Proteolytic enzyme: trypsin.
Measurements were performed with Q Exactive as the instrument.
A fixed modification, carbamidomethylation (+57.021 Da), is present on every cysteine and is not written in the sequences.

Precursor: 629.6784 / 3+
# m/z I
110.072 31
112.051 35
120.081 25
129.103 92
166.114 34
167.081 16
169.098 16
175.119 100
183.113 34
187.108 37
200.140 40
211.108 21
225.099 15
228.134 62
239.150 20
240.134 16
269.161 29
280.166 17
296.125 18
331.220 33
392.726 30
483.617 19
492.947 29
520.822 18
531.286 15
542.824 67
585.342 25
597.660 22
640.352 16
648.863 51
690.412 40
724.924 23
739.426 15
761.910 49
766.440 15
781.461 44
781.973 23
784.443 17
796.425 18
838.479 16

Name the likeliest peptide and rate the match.
LNIS(ph)PIEKKPGLADRR
How sure: 99%

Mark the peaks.
y1	175.119
b2	228.134
y14-H3PO4^2	781.461
a2	200.140
y12^2	690.412
y2^2	166.114
y2	331.220
y7^2	392.726
y10^2	585.342
y13-H3PO4^2	724.924
b2-NH3	211.108
y9^2	520.822
y7	784.443
y15-H3PO4^2	838.479
y7-H2O	766.440

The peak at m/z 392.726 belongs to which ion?
m/z 392.726, ion y7^2, the last 7 residues (PGLADRR), charge 2+.

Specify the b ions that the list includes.
b2.